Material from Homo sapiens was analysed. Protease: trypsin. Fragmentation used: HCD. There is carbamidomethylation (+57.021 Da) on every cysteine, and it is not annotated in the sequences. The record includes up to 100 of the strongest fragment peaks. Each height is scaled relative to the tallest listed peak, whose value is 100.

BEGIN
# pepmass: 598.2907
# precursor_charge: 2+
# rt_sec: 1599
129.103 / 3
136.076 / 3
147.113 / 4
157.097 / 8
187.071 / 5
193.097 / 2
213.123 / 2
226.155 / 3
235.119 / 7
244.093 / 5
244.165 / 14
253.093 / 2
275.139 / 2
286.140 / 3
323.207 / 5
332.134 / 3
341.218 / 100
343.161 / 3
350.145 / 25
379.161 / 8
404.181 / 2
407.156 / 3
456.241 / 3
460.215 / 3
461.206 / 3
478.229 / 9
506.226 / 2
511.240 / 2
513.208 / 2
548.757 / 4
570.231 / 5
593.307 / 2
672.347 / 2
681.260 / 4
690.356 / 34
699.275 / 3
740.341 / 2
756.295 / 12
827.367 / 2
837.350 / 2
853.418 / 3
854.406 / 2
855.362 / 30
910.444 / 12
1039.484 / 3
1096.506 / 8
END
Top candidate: VGQ[Deamidated]GYPHDPPK (99%)
Chemical formula: C54H78N14O17
Monoisotopic mass: 1194.5669 Da
Precursor mass error: -0.1 ppm
Bond coverage: 10 of 10
Protein: NEDD8-conjugating enzyme Ubc12 (UBE2M, P61081)
Position in protein: 82-92
Protein's organism: Homo sapiens
Measured neutral mass: 1194.567 Da
Stretches of unproven order: none
Peak labels: 129.103 a2, 136.076 immonium Y, 147.113 y1, 157.097 b2, 187.071 int(GQ[Deamidated]), 226.155 y2-H2O, 235.119 int(PH), 244.093 int(GQ[Deamidated]G), 244.165 y2, 253.093 int(HD), 286.140 b3, 323.207 y3-H2O, 341.218 y3, 343.161 b4, 350.145 int(PHD), 407.156 int(GQ[Deamidated]GY), 456.241 y4, 478.229 a5, 506.226 b5, 511.240 y9-H2O²⁺, 513.208 int(YPHD), 548.757 y10²⁺, 593.307 y5, 672.347 y6-H2O, 690.356 y6, 740.341 b7, 827.367 a8, 837.350 b8-H2O, 853.418 y7, 855.362 b8, 910.444 y8, 1039.484 y9, 1096.506 y10